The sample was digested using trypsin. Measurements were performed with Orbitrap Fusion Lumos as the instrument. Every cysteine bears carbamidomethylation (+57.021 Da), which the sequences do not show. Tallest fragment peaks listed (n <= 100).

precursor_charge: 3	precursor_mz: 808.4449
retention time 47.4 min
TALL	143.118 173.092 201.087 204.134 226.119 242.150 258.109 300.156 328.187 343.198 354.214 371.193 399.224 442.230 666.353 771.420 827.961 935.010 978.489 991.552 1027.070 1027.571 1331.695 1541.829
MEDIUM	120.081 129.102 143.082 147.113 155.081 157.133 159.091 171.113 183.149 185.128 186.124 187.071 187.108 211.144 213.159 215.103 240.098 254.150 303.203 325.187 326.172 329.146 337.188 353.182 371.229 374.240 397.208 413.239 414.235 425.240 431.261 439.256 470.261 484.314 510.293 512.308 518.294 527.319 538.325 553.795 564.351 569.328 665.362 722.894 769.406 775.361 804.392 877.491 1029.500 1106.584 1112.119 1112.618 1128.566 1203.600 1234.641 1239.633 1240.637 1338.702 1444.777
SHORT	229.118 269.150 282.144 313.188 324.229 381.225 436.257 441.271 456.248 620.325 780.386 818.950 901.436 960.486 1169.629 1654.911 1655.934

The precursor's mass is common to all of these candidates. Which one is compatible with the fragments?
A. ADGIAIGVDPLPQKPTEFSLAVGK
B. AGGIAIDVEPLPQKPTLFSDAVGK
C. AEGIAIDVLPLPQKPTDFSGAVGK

Candidate C. b and y ions matched to peaks: 5 for A, 5 for B and 30 for C.

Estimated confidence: high, 99%
Identified fragments:
147.113: y1
204.134: y2
303.203: y3
374.240: y4
431.261: y5
518.294: y6
665.362: y7
780.386: y8
978.489: y10
1106.584: y11
553.795: y11^2+
1234.641: y12
1331.695: y13
666.353: y13^2+
1444.777: y14
722.894: y14^2+
1541.829: y15
771.420: y15^2+
1654.911: y16
827.961: y16^2+
877.491: y17^2+
935.010: y18^2+
991.552: y19^2+
1027.070: y20^2+
1112.119: y22^2+
201.087: b2
258.109: b3
371.193: b4
442.230: b5
769.406: b8
129.102: y1-H2O
186.124: y2-H2O
187.108: y2-NH3
414.235: y5-NH3
960.486: y10-H2O
818.950: y16-H2O^2+
240.098: b3-H2O
353.182: b4-H2O
173.092: a2
343.198: a4
143.118: internal GI-CO
157.133: internal IA-CO
171.113: internal GI
183.149: internal LP-CO
185.128: internal IA
187.071: internal EG
211.144: internal LP
213.159: internal VL
215.103: internal DV
226.119: internal PQ
229.118: internal ID
242.150: internal GIA
282.144: internal EGI-H2O
300.156: internal EGI
324.229: internal LPL
328.187: internal IDV
354.214: internal PQK
399.224: internal AIDV
413.239: internal IAID
425.240: internal DVLP
436.257: internal PLPQ
441.271: internal IDVL
564.351: internal PLPQK
120.081: Imm-F
1027.571: y20^2+ 13C
1112.618: y22^2+ 13C